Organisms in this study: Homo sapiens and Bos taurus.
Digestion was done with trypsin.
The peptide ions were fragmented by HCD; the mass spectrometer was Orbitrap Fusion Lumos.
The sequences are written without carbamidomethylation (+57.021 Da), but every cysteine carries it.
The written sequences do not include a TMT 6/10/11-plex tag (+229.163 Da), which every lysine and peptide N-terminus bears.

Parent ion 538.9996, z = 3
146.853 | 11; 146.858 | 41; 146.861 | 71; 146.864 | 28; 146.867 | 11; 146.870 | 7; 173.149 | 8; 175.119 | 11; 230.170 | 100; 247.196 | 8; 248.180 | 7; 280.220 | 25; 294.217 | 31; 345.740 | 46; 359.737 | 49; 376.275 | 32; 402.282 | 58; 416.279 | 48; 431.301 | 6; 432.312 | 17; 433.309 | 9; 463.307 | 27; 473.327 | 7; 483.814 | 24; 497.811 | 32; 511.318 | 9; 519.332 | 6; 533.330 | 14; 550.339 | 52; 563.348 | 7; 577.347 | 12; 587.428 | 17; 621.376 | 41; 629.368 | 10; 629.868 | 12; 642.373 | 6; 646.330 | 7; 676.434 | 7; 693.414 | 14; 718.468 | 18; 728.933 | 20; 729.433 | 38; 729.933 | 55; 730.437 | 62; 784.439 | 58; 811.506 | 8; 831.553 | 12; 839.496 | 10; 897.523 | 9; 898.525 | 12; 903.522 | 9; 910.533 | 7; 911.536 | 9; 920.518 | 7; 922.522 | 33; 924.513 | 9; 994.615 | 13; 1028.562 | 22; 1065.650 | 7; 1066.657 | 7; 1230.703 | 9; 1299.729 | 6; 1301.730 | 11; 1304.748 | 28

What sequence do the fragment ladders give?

Converting the precursor at m/z 538.9996 (3+) to neutral mass gives 1613.977 Da.

y ions, from the C-terminus, starting at water plus a proton (19.018):
y1 376.275: +357.257 = K(+229.16)
y2 463.307: +87.032 = S
y3 550.339: +87.032 = S
y4 621.376: +71.037 = A
y5 784.439: +163.063 = Y
y6 897.523: +113.084 = L/I
y7 1028.562: +131.039 = M
Subtracting the last y ion from MH+: 586.42 = K(+229.16) with the terminal +229.16

Starting from a proton (1.007), the b series reads from the N-terminus:
b1 587.428: +586.421 = K(+229.16) with the terminal +229.16
b2 718.468: +131.040 = M
b3 831.553: +113.085 = L/I
b4 994.615: +163.062 = Y
b5 1065.650: +71.035 = A
Gap between the last b ion and the whole peptide (MH+, less water): 531.32 = an open gap

Match: KMIYASSK, calculated mass 1613.978 Da. The steps do not tell L from I, so the letters chosen there are not shown by the ladders.

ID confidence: firm
Peaks accounted for:
230.170  tag ion
294.217  b1++
359.737  b2++
376.275  y1
416.279  b3++
463.307  y2
497.811  b4++
533.330  b5++
550.339  y3
587.428  b1
621.376  y4
718.468  b2
784.439  y5
831.553  b3
897.523  y6
994.615  b4
1028.562  y7
1065.650  b5
1066.657  b5 iso1